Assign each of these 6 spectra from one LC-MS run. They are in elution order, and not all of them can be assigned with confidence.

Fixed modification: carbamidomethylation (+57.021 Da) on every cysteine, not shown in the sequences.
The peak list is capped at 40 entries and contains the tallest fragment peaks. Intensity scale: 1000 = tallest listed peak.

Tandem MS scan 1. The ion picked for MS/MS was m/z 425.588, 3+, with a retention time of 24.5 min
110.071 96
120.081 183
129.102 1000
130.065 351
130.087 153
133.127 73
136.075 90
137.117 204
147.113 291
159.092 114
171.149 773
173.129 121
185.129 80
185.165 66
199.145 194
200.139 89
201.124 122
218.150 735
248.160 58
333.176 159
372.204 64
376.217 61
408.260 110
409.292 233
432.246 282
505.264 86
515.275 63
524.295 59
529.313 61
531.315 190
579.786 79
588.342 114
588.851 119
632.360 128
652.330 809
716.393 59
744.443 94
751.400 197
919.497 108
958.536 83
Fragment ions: 129.102 y1-H2O | 130.087 y1-NH3 | 147.113 y1 | 159.092 Imm-W | 200.139 y2-H2O | 201.124 y2-NH3 | 218.150 y2 | 333.176 y3 | 432.246 y4 | 524.295 y9^2 | 529.313 b9^2 | 531.315 y5 | 588.342 y10^2 | 632.360 y6 | 744.443 b6 | 919.497 y8
Proposed sequence: VKKTWTVVDAK
Confidence: very strong, 99%
Other candidates: none close
Backbone bonds with an ion: 9 of 10

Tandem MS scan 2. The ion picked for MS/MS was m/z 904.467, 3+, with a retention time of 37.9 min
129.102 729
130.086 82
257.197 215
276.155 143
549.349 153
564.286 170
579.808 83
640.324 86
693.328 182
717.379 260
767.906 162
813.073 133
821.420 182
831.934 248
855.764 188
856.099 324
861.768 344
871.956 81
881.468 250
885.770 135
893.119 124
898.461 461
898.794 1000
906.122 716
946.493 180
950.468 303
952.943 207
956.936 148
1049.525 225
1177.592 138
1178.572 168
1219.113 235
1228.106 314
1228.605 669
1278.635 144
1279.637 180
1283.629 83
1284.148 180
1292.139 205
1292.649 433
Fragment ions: 129.102 b2^2 | 130.086 y1-NH3 | 257.197 b2 | 276.155 y2 | 564.286 y4 | 693.328 y5 | 717.379 b11^2 | 767.906 b12^2 | 821.420 y6 | 831.934 b13^2 | 861.768 y20^3 | 881.468 b14^2 | 898.461 precursor-H2O^3 | 898.794 precursor-NH3^3 | 950.468 y7 | 1049.525 y8 | 1177.592 y9 | 1178.572 y18^2 | 1219.113 y19-H2O^2 | 1228.106 y19^2 | 1228.605 y19^2 isotope | 1278.635 y10 | 1279.637 y10 isotope | 1283.629 y20-NH3^2 | 1292.139 y20^2 | 1292.649 y20^2 isotope
Proposed sequence: KKVENTRWDYLTQVEKECKEK
Confidence: very strong, 99%
Other candidates: none close
Backbone bonds with an ion: 11 of 20

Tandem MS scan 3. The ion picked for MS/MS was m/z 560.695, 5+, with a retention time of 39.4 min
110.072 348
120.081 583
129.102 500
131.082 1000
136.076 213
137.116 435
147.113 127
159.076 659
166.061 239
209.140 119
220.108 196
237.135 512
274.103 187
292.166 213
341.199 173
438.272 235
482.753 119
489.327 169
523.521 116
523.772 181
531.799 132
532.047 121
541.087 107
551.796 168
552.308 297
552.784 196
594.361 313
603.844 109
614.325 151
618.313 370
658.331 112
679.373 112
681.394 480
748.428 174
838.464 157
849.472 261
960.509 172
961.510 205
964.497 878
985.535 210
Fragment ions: 110.072 Imm-H | 120.081 Imm-F | 129.102 y1-H2O | 136.076 Imm-Y | 147.113 y1 | 209.140 a2 | 237.135 b2 | 341.199 y6^2 | 438.272 y3 | 594.361 y5 | 681.394 y6
Proposed sequence: VHLDKAQQN(deam)NVEHKVETFSGVYKK
Confidence: very weak, 20%
Other candidates: VHLDKAQQNN(deam)VEHKVETFSGVYKK (very weak, 15%); VHLDKAQQ(deam)NNVEHKVETFSGVYKK (very weak, 10%); VHLDKAQ(deam)QNNVEHKVETFSGVYKK (very weak, 10%); something else (weak, 45%)

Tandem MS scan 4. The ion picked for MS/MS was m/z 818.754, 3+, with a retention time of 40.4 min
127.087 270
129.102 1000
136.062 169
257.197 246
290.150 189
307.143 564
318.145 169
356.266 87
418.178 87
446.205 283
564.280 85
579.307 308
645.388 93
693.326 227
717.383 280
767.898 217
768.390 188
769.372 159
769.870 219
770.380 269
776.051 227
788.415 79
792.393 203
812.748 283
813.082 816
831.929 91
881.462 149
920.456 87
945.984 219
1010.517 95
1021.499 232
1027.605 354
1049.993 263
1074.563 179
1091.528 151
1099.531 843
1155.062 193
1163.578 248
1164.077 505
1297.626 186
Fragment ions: 129.102 b2^2 | 257.197 b2 | 307.143 y2 | 356.266 b3 | 418.178 y3-H2O | 564.280 y4 | 579.307 b9^2 | 693.326 y5 | 717.383 b11^2 | 767.898 b12^2 | 776.051 y18^3 | 792.393 y6 | 812.748 precursor-H2O^3 | 813.082 precursor-NH3^3 | 831.929 b13^2 | 881.462 b14^2 | 920.456 y7 | 945.984 b15^2 | 1021.499 y8 | 1049.993 y16^2 | 1074.563 b17^2 | 1099.531 y17^2 | 1155.062 y18-NH3^2 | 1163.578 y18^2 | 1164.077 y18^2 isotope | 1297.626 y10
Proposed sequence: KKVENTRWDYLTQVEKECK
Confidence: very strong, 99%
Other candidates: none close
Backbone bonds with an ion: 10 of 18

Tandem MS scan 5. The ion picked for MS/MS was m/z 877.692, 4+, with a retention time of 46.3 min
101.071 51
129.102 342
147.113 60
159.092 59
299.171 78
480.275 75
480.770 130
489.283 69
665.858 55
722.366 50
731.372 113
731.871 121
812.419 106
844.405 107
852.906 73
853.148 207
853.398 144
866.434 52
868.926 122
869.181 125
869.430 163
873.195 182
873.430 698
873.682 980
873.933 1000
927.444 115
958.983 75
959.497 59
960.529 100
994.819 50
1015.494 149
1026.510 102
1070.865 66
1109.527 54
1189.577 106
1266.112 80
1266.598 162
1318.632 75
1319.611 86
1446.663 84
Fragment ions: 101.071 a1 | 129.102 y1-H2O | 147.113 y1 | 159.092 Imm-W | 299.171 b3 | 480.275 b9-H2O^2 | 480.770 b9-NH3^2 | 489.283 b9^2 | 731.372 b14-NH3^2 | 731.871 b14-NH3^2 isotope | 812.419 y7 | 844.405 y22^3 | 873.195 precursor-H2O^4 | 873.430 precursor-NH3^4 | 873.682 precursor-NH3^4 isotope | 873.933 precursor-NH3^4 2nd isotope | 927.444 y8 | 958.983 b18-NH3^2 | 960.529 b9-NH3 | 1015.494 y17^2 | 1026.510 y9 | 1109.527 y19^2 | 1189.577 y10 | 1266.112 y22^2 | 1318.632 y11 | 1446.663 y12
Proposed sequence: QGLLDKHGKPTDSTPATWKQEYVDYSESAKK
Confidence: strong, 90%
Other candidates: none close
Backbone bonds with an ion: 11 of 30

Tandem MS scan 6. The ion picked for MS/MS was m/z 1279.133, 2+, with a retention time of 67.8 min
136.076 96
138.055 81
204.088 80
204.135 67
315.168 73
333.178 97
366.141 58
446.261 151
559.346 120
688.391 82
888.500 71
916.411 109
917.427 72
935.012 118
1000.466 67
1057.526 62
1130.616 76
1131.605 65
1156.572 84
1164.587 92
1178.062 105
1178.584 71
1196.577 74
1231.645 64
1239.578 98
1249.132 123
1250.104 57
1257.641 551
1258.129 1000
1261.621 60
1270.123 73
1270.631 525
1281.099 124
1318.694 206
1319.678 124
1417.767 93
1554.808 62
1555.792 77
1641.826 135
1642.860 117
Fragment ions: 204.135 y2 | 315.168 y3-H2O | 333.178 y3 | 446.261 y4 | 559.346 y5 | 688.391 y6 | 888.500 y8 | 916.411 b7 | 935.012 y19^2 | 1130.616 y12 | 1164.587 y23^2 | 1231.645 y13 | 1239.578 b10 | 1270.123 precursor-H2O^2 | 1270.631 precursor-NH3^2 | 1318.694 y14 | 1417.767 y15 | 1554.808 y16 | 1641.826 y17
Proposed sequence: (carb)-WNTEDKVSHVSTGGGASLELLEGK
Confidence: very strong, 99%
Other candidates: none close
Backbone bonds with an ion: 14 of 23

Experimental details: Sample organism: Homo sapiens. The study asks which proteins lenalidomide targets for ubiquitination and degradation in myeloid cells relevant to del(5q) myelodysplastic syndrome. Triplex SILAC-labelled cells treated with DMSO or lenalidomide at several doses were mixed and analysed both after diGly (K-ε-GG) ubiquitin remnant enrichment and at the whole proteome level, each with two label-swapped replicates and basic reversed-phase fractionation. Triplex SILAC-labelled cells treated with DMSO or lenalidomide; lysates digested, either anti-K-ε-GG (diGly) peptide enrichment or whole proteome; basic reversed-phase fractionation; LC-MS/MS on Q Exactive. Recorded for this sample: extract: whole proteome; method: triplex SILAC (light/medium/heavy), basic reversed-phase fractionation, Q Exactive; silac mix: light DMSO, medium lenalidomide 1 uM, heavy lenalidomide 10 uM; fraction: 04. Proteins were proteolysed with trypsin. Fragmentation type: HCD.